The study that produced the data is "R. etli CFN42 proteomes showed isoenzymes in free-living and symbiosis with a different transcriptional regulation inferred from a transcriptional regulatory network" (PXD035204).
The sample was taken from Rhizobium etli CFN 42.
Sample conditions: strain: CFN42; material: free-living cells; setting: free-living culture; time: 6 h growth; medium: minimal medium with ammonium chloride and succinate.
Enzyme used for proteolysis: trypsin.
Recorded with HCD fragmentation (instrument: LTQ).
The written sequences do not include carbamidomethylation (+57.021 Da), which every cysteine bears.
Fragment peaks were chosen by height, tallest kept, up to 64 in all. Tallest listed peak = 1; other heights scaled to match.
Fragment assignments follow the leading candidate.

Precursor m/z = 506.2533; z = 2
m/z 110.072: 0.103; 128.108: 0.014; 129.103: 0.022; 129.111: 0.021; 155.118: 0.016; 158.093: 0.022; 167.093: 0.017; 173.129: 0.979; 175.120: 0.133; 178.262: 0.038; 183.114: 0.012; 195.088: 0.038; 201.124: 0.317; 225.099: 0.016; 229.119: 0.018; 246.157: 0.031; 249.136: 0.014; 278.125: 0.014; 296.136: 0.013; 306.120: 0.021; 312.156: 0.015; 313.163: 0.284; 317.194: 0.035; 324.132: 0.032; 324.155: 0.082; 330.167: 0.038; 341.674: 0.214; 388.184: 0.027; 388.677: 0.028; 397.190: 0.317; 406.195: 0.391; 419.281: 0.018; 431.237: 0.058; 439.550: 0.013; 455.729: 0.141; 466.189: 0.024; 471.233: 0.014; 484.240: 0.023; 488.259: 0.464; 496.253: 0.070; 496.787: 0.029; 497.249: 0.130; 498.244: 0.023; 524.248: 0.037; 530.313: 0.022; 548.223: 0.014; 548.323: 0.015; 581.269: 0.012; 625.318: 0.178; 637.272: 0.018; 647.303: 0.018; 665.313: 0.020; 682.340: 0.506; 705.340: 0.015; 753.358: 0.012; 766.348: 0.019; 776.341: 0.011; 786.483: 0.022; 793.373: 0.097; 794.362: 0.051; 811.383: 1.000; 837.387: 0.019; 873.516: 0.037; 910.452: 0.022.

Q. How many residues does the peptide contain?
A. The peptide is 10 residues long.

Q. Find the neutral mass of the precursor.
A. By the relation M = (m/z − 1.00728) × 2, M is 1010.492 Da.

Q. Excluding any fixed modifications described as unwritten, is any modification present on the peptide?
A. No.

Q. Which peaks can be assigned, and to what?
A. 175.120 [y1+], 246.157 [y2+], 317.194 [y3+], 431.237 [y4+], 488.259 [y5+], 625.318 [y6+], 313.163 [y6++], 682.340 [y7+], 341.674 [y7++], 811.383 [y8+], 406.195 [y8++], 910.452 [y9+], 455.729 [y9++], 201.124 [b2+], 330.167 [b3+], 524.248 [b5+], 581.269 [b6+], 766.348 [b8+], 837.387 [b9+], 158.093 [y1-NH3+], 471.233 [y5-NH3+], 665.313 [y7-NH3+], 793.373 [y8-H2O+], 794.362 [y8-NH3+], 397.190 [y8-H2O++], 183.114 [b2-H2O+], 312.156 [b3-H2O+], 173.129 [a2+], 496.253 [a5+], 497.249 [precursor-H2O++], 167.093 [int(GH-CO)], 195.088 [int(GH)], 229.119 [int(VE)], 306.120 [int(EGH-H2O)], 324.132 [int(EGH)], 110.072 [H immonium]

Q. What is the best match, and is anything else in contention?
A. TVEGHGNAAR
Confidence in the match: 0.99
Alternatives: -

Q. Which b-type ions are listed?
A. b2, b3, b5, b6, b8 and b9.

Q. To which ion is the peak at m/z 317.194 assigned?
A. m/z: 317.194 | Ion: y3+ | Description: the last 3 residues (AAR), charge 1+

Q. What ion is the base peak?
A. Assignment for m/z 811.383: y8+, i.e. the last 8 residues (EGHGNAAR), charge 1+.

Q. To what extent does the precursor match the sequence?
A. Since the calculated m/z is 506.2520, the error works out to +2.7 ppm.